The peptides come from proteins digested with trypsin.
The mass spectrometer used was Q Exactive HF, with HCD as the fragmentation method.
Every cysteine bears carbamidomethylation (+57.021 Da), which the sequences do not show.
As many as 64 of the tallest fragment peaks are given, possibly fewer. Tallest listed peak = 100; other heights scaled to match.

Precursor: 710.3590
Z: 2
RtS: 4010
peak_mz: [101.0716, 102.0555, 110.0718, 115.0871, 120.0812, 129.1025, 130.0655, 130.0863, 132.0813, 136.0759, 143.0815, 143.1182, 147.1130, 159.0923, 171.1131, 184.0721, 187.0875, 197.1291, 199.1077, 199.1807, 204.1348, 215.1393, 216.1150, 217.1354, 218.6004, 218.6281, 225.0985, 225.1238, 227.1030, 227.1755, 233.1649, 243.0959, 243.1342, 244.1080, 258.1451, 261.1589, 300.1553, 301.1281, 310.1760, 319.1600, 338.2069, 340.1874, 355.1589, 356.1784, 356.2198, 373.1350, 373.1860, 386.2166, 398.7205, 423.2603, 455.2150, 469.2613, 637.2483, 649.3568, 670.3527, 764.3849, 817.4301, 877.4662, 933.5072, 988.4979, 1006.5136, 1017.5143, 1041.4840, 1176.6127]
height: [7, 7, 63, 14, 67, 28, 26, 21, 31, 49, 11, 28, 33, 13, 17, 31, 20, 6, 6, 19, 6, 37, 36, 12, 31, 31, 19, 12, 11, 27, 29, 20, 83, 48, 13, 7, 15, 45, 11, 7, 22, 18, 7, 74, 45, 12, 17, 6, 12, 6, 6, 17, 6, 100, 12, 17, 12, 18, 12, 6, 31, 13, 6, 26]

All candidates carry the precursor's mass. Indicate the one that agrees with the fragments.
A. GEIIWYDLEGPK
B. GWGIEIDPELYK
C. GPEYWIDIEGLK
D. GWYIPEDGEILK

GWGIEIDPELYK (B). Matched ions (b and y): 2 for A, 10 for B, 1 for C and 3 for D.

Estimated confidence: 0.99
Annotated peaks: 102.0555: imm. E, 129.1025: y1-H2O, 130.0863: y1-NH3, 136.0759: imm. Y, 147.1130: y1, 159.0923: imm. W, 216.1150: a2, 244.1080: b2, 300.1553: GIE internal, 301.1281: b3, 310.1760: y2, 338.2069: IEI-H2O internal, 340.1874: PEL internal, 356.2198: IEI internal, 423.2603: y3, 455.2150: EIDP internal, 649.3568: y5, 764.3849: y6, 877.4662: y7, 988.4979: y8-H2O, 1006.5136: y8, 1176.6127: y10